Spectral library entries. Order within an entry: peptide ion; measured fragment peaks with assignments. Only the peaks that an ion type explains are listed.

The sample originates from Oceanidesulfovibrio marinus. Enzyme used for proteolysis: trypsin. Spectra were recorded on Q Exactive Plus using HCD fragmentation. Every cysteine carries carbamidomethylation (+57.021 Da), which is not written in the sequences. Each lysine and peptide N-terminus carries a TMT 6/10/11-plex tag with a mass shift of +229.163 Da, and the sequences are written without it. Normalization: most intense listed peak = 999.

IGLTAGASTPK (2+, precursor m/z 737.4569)
230.170 999 whole tag
315.259 332 a1
343.254 631 b1
376.275 353 y1
400.275 171 b2
473.328 827 y2
485.365 81 a3
513.359 332 b3
556.364 58 y3-H2O
574.374 121 y3
614.406 184 b4
661.408 174 y4
685.445 164 b5
728.452 209 prec-H2O²⁺
732.448 66 y5
742.465 94 b6
789.466 228 y6
813.504 100 b7
860.502 165 y7
900.537 101 b8
961.553 193 y8
983.575 72 b9-H2O
1001.585 135 b9
1131.656 216 y10
Confidence in the match: 99%

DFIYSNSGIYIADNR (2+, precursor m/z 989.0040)
136.076 59 imm. Y
171.113 38 internal-GI
175.119 132 y1
230.170 248 whole tag
272.135 132 y2-NH3
289.161 999 y2
345.197 344 b1
404.188 45 y3
464.270 78 a2
475.226 72 y4
492.265 280 b2
605.349 275 b3
751.373 54 y6
768.412 121 b4
855.442 38 b5
921.480 37 y8
969.489 42 b6
979.991 61 prec-H2O²⁺
980.487 161 prec-NH3²⁺
1113.542 62 b8
1209.586 97 y11
1226.625 84 b9
1372.647 131 y12
1389.687 50 b10
1485.732 41 y13
1632.801 55 y14
1688.837 89 b13
Confidence in the match: 99%

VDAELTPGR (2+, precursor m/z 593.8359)
112.087 112 imm. R-NH3
155.080 125 internal-PG
157.107 124 y1-H2O
158.092 226 y1-NH3
175.119 971 y1
215.114 194 y2-NH3
230.170 999 whole tag
232.140 183 y2
301.243 317 a1
312.166 998 y3-NH3
329.192 400 y3
329.238 452 b1
413.210 78 y4-NH3
430.239 100 y4
444.264 806 b2
515.297 124 b3
543.325 401 y5
584.826 375 prec-H2O²⁺
616.348 140 a4
644.344 651 b4
743.403 676 y7
757.429 391 b5
840.465 190 b6-H2O
1012.543 100 b8
Confidence in the match: 99%

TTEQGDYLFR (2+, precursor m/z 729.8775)
112.087 69 imm. R-NH3
120.081 247 imm. F
136.076 321 imm. Y
158.092 126 y1-NH3
175.119 743 y1
230.170 773 whole tag
303.222 100 a1
305.160 260 y2-NH3
322.187 69 y2
331.217 241 b1
418.245 66 y3-NH3
432.266 96 b2
561.308 187 b3
598.334 999 y4
689.369 94 b4
720.866 292 prec-H2O²⁺
770.385 63 y6
861.415 893 b6
898.439 130 y7
1024.478 247 b7
1027.490 69 y8
1128.532 149 y9
1137.563 200 b8
Confidence in the match: 99%

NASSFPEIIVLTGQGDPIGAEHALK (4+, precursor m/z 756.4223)
120.081 139 imm. F
230.170 245 whole tag
376.275 999 y1
477.781 139 y7²⁺
489.358 161 y2
560.397 235 y3
572.291 202 b4-NH3
582.850 893 y9²⁺
668.875 162 y11²⁺
669.376 190 y11²⁺ 13C
697.456 166 y4
724.393 143 y12-NH3²⁺
736.382 427 b5
761.414 426 y13²⁺
811.939 373 y14²⁺
868.482 217 y15²⁺
954.559 222 y7
962.476 562 b7
1075.561 282 b8
1164.694 154 y9
1188.644 140 b9
Confidence in the match: 99%